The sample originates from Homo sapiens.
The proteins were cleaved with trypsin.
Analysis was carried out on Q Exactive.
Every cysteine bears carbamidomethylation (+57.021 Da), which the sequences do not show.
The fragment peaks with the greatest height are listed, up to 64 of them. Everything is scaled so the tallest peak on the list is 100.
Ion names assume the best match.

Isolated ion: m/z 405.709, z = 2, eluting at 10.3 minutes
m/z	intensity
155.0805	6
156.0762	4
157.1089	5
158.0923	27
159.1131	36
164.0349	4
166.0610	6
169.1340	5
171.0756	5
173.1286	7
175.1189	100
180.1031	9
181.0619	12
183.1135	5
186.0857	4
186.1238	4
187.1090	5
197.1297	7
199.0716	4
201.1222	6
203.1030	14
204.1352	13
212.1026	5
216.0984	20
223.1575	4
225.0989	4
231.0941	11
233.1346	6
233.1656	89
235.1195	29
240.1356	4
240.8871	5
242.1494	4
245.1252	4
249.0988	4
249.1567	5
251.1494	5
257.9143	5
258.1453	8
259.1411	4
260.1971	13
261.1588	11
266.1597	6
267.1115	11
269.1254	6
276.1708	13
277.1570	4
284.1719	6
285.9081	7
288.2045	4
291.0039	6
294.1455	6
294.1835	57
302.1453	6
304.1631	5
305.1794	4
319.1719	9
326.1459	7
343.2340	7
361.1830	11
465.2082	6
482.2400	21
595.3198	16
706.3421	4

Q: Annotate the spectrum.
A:
175.1189,y(1)
158.0923,y(1)-NH3
482.2400,y(4)
216.0984,b(2)
595.3198,y(5)
319.1719,y(3)
465.2082,y(4)-NH3
302.1453,y(3)-NH3
157.1089,y(1)-H2O
199.0716,b(2)-NH3
245.1252,y(2)-NH3

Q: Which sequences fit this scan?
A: SQIYGSR
Match confidence: high, 95%

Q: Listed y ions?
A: y1, y3, y4 and y5.